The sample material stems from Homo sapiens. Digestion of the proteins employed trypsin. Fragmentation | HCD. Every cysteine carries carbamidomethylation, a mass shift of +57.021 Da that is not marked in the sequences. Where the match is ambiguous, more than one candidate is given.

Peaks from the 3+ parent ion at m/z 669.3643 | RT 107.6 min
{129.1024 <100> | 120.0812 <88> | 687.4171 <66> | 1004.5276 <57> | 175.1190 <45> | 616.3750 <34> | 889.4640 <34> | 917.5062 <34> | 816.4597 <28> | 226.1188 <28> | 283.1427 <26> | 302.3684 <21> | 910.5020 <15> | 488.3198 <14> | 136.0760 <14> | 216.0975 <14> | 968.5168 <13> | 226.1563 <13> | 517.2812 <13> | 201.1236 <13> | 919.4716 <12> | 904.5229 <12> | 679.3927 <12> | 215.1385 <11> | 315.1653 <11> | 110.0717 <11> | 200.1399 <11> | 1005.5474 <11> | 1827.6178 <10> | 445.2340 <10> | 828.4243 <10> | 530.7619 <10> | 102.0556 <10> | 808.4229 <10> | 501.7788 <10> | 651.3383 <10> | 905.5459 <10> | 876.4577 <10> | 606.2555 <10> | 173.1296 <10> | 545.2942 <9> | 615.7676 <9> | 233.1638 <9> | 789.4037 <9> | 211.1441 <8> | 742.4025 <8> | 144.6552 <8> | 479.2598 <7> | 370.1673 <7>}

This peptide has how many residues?
18 residues.

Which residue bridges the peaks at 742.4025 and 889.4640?
The observed gap, 147.0615, agrees with the residue mass of phenylalanine (F), 147.0684.

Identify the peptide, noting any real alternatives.
AKLGM[+15.9949]PQFLSTEAQSLLR
How sure: 99%

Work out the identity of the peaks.
E immonium (102.0556), F immonium (120.0812), int LS-CO (173.1296), y1 (175.1190), b2 (200.1399), int LS (201.1236), int QS (216.0975), int PQ (226.1188), b8^2 (445.2340), y4 (488.3198), b9^2 (501.7788), b5 (517.2812), b10^2 (545.2942), y5 (616.3750), b12-H2O^2 (651.3383), y6 (687.4171), b7 (742.4025), y7 (816.4597), b8 (889.4640), y8 (917.5062), y9 (1004.5276)

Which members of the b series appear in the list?
b2, b5, b7, b8, b9 and b10.

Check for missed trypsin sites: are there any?
missed=1; after K2.